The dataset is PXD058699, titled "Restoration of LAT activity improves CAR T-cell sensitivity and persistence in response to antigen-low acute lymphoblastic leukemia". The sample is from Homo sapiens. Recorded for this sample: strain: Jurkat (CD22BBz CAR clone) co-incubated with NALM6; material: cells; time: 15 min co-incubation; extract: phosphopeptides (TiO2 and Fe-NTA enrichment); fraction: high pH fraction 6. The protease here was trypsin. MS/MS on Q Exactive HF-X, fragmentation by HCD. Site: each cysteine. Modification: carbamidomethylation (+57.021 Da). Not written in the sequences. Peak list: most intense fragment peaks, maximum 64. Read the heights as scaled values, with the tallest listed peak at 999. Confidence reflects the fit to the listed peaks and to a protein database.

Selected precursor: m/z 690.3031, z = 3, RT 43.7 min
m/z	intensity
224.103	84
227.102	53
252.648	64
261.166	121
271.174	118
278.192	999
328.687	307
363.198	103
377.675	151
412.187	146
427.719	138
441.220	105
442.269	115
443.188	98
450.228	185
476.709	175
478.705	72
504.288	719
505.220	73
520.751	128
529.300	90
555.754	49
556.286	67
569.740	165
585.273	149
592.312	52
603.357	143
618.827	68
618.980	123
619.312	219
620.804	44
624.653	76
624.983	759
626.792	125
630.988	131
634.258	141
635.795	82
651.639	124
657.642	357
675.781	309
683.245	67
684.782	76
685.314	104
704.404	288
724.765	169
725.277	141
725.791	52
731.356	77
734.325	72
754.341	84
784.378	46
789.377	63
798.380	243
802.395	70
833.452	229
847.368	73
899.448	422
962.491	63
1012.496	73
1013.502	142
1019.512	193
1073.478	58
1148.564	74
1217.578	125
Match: R(+6)R(+6)FS(ph)DS(ph)EGEETVPEPR(+6)
Posterior probability: 0.99
Alternatives: n/a
Formula: C60[13C]18H125N25O36P2; Calculated monoisotopic mass: 2067.8798 Da; Intensity explained: 51%; Backbone bonds with an ion: 9 of 15; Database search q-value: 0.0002; Neutral mass: 2067.887 Da
Peak annotations: {"int PE": 227.102, "y4^2": 252.648, "y2-17": 261.166, "b4-98^2": 271.174, "y2": 278.192, "b5-98^2": 328.687, "b5^2": 377.675, "b6-98^2": 412.187, "b7-98^2": 476.709, "y4": 504.288, "b8-98^2": 505.220, "b9-98^2": 569.740, "y5": 603.357, "b10-98^2": 634.258, "p-98^3": 657.642, "b10^2": 683.245, "b11-98^2": 684.782, "y6": 704.404, "b11-18^2": 724.765, "b12-98^2": 734.325, "b5": 754.341, "y7": 833.452, "b14-98^2": 847.368, "y8": 962.491, "y9": 1019.512, "y10": 1148.564, "y11-98": 1217.578}